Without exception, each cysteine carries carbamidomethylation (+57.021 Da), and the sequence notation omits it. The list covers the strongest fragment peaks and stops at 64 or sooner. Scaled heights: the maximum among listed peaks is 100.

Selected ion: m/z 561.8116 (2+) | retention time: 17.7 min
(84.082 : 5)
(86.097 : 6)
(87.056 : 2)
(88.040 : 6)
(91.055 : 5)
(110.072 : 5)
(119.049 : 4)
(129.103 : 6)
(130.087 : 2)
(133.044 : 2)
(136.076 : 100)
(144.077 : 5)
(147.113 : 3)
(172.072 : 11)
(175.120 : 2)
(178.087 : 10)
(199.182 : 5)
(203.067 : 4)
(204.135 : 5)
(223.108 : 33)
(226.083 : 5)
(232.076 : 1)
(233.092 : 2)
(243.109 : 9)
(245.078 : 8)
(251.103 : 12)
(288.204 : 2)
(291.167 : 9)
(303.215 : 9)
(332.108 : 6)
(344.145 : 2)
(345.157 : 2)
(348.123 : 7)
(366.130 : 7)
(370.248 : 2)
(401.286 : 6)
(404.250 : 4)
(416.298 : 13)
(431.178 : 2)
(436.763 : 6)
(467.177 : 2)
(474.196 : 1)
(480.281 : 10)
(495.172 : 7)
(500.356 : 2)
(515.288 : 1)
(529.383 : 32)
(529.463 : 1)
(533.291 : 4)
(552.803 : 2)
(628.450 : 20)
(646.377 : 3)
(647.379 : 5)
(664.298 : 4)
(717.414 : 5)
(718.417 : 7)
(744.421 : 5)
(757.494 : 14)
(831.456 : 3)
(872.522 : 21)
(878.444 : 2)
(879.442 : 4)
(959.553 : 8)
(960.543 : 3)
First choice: YSDEVIIRK, probability 99%
Theoretical neutral mass: 1121.6081 Da
Error: +0.5 ppm
Explained intensity: 71%
Bonds covered: 8 of 8
Protein: Large ribosomal subunit protein uL6 (rplF, P56034)
Residues: 163-171
Species: Helicobacter pylori
Peak labels:
Imm-Y: 136.08
a2: 223.11
y4: 529.38
y7: 872.52
y5: 628.45
y6: 757.49
y3: 416.30
b2: 251.10
y8 2+: 480.28
y2: 303.22
int. DE: 245.08
y8: 959.55
b3-H2O: 348.12
b4: 495.17
b3: 366.13
y7 2+: 436.76
y1-H2O: 129.10
Imm-L/I: 86.10
int. SDE: 332.11
Imm-D: 88.04
Imm-K-NH3: 84.08
int. SD: 203.07
y1: 147.11
int. SDEV: 431.18
b2-H2O: 233.09
int. DEV: 344.15
y1-NH3: 130.09
precursor-H2O 2+: 552.80
y6-H2O 2+: 370.25
a4: 467.18
Probably mixed in: NGACAIEISGK/2 at m/z 560.28, with b2 172.07, y2 204.14, b3 243.11, y3 291.17, y4 404.25, y5 533.29, y6 646.38, y7 717.41

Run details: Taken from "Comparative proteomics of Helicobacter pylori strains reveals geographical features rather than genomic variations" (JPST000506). Protein cleavage by trypsin.